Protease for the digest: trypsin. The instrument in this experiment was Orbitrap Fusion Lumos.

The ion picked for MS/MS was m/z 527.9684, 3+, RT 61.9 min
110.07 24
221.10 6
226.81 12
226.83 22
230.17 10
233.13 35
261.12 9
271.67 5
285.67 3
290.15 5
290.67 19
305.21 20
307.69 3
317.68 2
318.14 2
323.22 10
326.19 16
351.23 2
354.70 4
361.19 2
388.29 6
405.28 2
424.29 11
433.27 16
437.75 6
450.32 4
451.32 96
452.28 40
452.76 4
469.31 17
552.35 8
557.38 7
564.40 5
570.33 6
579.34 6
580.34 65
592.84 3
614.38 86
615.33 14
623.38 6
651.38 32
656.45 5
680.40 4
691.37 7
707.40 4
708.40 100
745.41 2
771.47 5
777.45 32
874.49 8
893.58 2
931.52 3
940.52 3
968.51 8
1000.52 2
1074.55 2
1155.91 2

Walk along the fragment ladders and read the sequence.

With m/z 527.9684 and charge 3+, the precursor has a neutral mass of 1580.883 Da.

Starting from water plus a proton (19.018), the y series reads from the C-terminus:
y1 451.32: +432.30 = K(+304.21)
y2 614.38: +163.06 = Y
y3 777.45: +163.07 = Y
y4 874.49: +97.04 = P
y5 931.52: +57.03 = G
The whole peptide (MH+) lies 650.37 above the last y ion, matching a gap of unknown composition

b ions in order from the N-terminus, measured from a proton (1.007):
b1 452.28: +451.27 = F with the terminal +304.21
b2 580.34: +128.06 = Q
b3 651.38: +71.04 = A
b4 708.40: +57.02 = G
b6 968.51: +260.11 = perhaps L/I + M(+15.99), or P + Y (order unknown)
Subtracting water and the last b ion from MH+: 595.37 = perhaps K(+304.21) + Y (order unknown)

The spectrum matches (tmtpro)-FQAGPYYK(tmtpro), whose calculated mass is 1580.885 Da.

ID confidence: 99%
Explained peaks: 233.13: int PY-CO | 261.12: int PY | 305.21: whole tag | 307.69: y2^2 | 318.14: int GPY | 424.29: a1 | 437.75: y4^2 | 451.32: y1 | 452.28: b1 | 552.35: a2 | 580.34: b2 | 614.38: y2 | 623.38: a3 | 651.38: b3 | 680.40: a4 | 691.37: b4-NH3 | 708.40: b4 | 777.45: y3 | 874.49: y4 | 931.52: y5 | 940.52: a6 | 968.51: b6